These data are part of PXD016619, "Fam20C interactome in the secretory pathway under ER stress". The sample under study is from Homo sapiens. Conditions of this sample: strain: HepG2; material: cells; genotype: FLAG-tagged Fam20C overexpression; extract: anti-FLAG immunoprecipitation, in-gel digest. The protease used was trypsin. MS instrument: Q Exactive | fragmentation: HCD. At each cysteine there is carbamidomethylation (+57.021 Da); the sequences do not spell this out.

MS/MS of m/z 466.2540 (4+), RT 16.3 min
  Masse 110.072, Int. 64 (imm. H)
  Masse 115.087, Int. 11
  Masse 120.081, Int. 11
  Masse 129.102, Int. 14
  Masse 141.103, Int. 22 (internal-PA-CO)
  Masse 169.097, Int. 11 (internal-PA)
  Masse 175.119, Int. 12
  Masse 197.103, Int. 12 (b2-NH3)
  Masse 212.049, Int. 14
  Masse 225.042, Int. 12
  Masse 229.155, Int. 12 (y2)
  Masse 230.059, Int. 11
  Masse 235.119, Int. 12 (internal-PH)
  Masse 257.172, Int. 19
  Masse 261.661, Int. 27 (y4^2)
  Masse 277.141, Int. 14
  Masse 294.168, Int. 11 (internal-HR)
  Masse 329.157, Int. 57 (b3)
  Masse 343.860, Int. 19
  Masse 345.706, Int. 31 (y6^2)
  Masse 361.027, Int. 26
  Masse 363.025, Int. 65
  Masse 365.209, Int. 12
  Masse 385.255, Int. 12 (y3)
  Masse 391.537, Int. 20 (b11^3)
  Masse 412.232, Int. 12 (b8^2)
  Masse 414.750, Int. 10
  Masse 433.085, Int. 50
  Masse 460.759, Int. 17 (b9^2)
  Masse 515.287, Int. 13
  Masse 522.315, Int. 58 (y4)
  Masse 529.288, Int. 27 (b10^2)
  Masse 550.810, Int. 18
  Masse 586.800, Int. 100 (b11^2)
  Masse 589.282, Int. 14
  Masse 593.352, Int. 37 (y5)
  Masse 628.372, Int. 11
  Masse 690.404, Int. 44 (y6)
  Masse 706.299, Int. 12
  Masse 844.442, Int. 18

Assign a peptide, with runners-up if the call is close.
GRDPGALRPHDPAHRPL, high, 99%

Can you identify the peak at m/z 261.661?
The signal at m/z 261.661 corresponds to y4^2, namely the last 4 residues (HRPL), charge 2+.

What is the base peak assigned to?
Ion: b11^2. m/z: 586.800. Corresponds to the first 11 residues (GRDPGALRPHD), charge 2+.